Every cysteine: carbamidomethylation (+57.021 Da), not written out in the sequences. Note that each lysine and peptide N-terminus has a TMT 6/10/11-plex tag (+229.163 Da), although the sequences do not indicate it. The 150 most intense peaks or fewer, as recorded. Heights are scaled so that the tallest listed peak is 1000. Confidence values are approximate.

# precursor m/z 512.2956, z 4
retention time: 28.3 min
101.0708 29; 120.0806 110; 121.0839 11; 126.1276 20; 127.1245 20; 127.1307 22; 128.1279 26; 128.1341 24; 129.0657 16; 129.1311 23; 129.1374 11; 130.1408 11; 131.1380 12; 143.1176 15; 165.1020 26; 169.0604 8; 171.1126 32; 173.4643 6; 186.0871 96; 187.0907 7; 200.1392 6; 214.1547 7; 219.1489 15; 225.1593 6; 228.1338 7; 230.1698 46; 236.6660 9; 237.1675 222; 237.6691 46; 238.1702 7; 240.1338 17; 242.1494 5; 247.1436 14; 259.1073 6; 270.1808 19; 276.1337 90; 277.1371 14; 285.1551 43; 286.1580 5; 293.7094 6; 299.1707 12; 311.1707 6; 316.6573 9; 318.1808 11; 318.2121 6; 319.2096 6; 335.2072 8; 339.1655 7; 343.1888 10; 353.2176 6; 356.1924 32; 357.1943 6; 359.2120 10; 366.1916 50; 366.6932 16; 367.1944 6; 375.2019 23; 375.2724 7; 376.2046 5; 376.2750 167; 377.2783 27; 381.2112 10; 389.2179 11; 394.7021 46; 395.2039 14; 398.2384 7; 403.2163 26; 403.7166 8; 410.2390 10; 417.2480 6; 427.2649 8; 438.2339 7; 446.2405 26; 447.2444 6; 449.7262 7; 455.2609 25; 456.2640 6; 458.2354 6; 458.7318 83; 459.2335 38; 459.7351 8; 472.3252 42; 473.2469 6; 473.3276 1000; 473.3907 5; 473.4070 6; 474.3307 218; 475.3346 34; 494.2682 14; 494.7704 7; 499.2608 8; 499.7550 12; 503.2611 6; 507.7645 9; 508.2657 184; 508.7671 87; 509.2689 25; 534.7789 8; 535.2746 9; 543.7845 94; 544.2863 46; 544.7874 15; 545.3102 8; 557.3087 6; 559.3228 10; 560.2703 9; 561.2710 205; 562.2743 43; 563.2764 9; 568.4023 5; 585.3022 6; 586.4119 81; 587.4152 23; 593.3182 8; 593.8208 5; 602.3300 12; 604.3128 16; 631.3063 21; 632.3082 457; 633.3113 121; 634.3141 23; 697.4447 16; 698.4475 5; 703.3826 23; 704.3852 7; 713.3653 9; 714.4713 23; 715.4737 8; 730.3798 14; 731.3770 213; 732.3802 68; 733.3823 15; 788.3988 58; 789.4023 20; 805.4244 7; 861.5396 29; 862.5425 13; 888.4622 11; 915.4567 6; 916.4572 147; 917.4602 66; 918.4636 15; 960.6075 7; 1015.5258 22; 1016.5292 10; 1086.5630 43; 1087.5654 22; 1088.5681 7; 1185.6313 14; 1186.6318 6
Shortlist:
1. ESDAVGQVAVFQLPK	0.99
Elemental formula: C87[13C]8H154N20[15N]2O27; Theoretical neutral mass: 2045.1563 Da; Precursor error: -1.5 ppm; Explained intensity: 78%; Backbone bonds with an ion: 14 of 14; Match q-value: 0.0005; Neutral mass: 2045.153 Da; Order not shown by the fragments: none
Ions assigned: 473.3276 is y2, 632.3082 is b4, 237.1675 is y2^2, 474.3307 is y2 M+1, 731.3770 is b5, 561.2710 is b3, 376.2750 is y1, 916.4572 is b7, 633.3113 is b4 M+1, 120.0806 is immonium F, 186.0871 is int. GQ, 276.1337 is int. FQ, 586.4119 is y3, 732.3802 is b5 M+1, 917.4602 is b7 M+1, 788.3988 is b6, 237.6691 is y2^2 M+1, 230.1698 is whole tag, 285.1551 is int. VGQ, 562.2743 is b3 M+1, 1086.5630 is b9, 475.3346 is y2 M+2, 171.1126 is int. AV, 356.1924 is int. AVGQ, 861.5396 is y5, 101.0708 is immonium Q, 377.2783 is y1 M+1, 128.1279 is reporter, 446.2405 is b2, 128.1341 is reporter, 714.4713 is y4, 587.4152 is y3 M+1, 375.2019 is int. VFQ, 634.3141 is b4 M+2, 703.3826 is a5, 129.1311 is reporter, 127.1307 is reporter, 1015.5258 is b8, 1087.5654 is b9 M+1, 127.1245 is reporter, 126.1276 is reporter, 789.4023 is b6 M+1, 270.1808 is int. VAV, 604.3128 is a4, 697.4447 is y4-17, 918.4636 is b7 M+2, 219.1489 is int. VF-28, 143.1176 is int. AV-28, 733.3823 is b5 M+2, 247.1436 is int. VF, 277.1371 is int. FQ M+1, 1185.6313 is b10, 862.5425 is y5 M+1, 299.1707 is int. QVA, 131.1380 is reporter, 318.1808 is int. AVF, 129.1374 is reporter, 389.2179 is int. FQL, 130.1408 is reporter, 888.4622 is a7, 121.0839 is immonium F M+1, 1016.5292 is b8 M+1, 359.2120 is b1, 563.2764 is b3 M+2, 713.3653 is b5-18, 715.4737 is y4 M+1, 187.0907 is int. GQ M+1, 704.3852 is a5 M+1, 228.1338 is int. QV, 398.2384 is int. QVAV, 214.1547 is int. QL-28, 238.1702 is y2^2 M+2, 960.6075 is y6, 1088.5681 is b9 M+2, 1186.6318 is b10 M+1, 447.2444 is b2 M+1, 200.1392 is int. QV-28, 357.1943 is int. AVGQ M+1, 417.2480 is int. VAVF, 293.7094 is y3^2, 242.1494 is int. QL, 568.4023 is y3-18, 286.1580 is int. VGQ M+1, 698.4475 is y4-17 M+1, 376.2046 is int. VFQ M+1

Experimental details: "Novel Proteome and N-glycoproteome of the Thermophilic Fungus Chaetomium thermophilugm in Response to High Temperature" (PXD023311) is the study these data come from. This one is from Thermochaetoides thermophila. Recorded for this sample: strain: CGMCC 3.17990; material: mycelium; medium: CCM medium; time: 3 days growth; temperature: 30, 50 and 55 °C mixed in one TMT set; fraction: 5. Proteolytic enzyme: trypsin. Mass spectrometer Q Exactive Plus, fragmentation HCD.